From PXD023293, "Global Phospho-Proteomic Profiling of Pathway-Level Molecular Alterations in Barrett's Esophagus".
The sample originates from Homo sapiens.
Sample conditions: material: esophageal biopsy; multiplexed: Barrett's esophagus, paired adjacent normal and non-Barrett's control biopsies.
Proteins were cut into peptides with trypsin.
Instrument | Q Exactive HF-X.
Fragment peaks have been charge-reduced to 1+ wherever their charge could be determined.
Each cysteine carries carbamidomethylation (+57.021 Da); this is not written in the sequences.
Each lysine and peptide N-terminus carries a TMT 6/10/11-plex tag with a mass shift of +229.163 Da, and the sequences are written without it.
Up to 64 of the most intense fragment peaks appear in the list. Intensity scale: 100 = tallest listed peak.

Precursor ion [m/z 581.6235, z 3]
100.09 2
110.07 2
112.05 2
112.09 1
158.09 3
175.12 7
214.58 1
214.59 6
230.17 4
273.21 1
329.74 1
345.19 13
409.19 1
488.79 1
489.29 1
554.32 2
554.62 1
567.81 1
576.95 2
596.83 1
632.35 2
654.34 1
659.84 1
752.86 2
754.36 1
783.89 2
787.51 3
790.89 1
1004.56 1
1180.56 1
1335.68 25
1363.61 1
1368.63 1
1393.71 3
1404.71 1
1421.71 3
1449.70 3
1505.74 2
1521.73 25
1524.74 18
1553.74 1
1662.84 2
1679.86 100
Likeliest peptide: AKEGCQSDSM(+15.99)R
Chance of being right: 90%
Modifications: oxidation on M10
Calculated monoisotopic mass: 1741.8493 Da
Precursor error: -0.4 ppm
Matched intensity: 17%
Bond coverage: 6 of 10
Source protein: Nucleosome-remodeling factor subunit BPTF (BPTF, Q12830)
Protein positions: 1237-1247
Precursor neutral mass: 1741.849 Da
Order taken from the database: A1-K2, G4-C5, Q6-D8
Marked peaks:
  112.09 immonium R-NH3
  158.09 y(1)-NH3
  175.12 y(1)
  230.17 whole tag
  273.21 a(1)
  329.74 b(2)++
  345.19 y(3)-CH4SO
  409.19 y(3)
  787.51 b(3)
  1004.56 b(5)
  1393.71 a(9)
  1421.71 b(9)